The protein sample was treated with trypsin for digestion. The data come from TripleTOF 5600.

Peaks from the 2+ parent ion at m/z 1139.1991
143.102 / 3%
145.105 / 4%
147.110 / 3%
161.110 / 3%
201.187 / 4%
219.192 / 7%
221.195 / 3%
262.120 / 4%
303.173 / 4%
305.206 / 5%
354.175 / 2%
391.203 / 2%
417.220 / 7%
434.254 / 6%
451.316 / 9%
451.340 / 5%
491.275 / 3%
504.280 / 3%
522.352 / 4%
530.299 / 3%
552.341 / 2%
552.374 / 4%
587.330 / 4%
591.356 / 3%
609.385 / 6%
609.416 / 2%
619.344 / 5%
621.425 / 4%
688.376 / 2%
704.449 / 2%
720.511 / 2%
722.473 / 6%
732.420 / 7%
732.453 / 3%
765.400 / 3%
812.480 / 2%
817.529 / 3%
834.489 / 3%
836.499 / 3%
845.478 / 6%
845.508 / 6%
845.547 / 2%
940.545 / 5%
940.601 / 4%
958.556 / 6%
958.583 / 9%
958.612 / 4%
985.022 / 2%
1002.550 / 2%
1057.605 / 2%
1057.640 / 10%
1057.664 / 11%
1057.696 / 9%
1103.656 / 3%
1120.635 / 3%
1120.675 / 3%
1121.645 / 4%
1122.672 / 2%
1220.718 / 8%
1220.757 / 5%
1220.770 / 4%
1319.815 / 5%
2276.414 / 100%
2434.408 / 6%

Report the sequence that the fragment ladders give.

The precursor has m/z 1139.1991 and charge 2+, which gives a neutral mass of 2276.384 Da.

y ions, from the C-terminus, starting at water plus a proton (19.018):
y1 451.316: +432.298 = K(+304.21)
y2 522.352: +71.036 = A
y3 621.425: +99.073 = V
y? 1220.718: +599.293 = a gap, not read here
End of the y ladder to MH+: 1056.67 = a gap, not read here

b series (read from the N-terminus; start 1.007, a proton):
b1 434.254: +433.247 = E with the terminal +304.21
b2 491.275: +57.021 = G
b3 619.344: +128.069 = Q
b4 732.420: +113.076 = L/I
b5 845.508: +113.088 = L/I
b6 958.583: +113.075 = L/I
b7 1057.664: +99.081 = V

Together the steps give (itraq8)-EGQLLLV<599.293>VAK(itraq8), with each open stretch written as its mass. I and L are not distinguished.

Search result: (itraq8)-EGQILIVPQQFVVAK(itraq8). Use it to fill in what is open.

The gap of 599.293 is PQQFV, calculated 599.307.
The whole peptide comes to 2276.372 Da, against 2276.384 measured.

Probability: 0.99
Peak identities: 354.175: int(PQQ), 434.254: b1, 451.316: y1, 491.275: b2, 522.352: y2, 619.344: b3, 621.425: y3, 732.420: b4, 845.508: b5, 958.583: b6, 1057.664: b7, 1220.718: y8, 1319.815: y9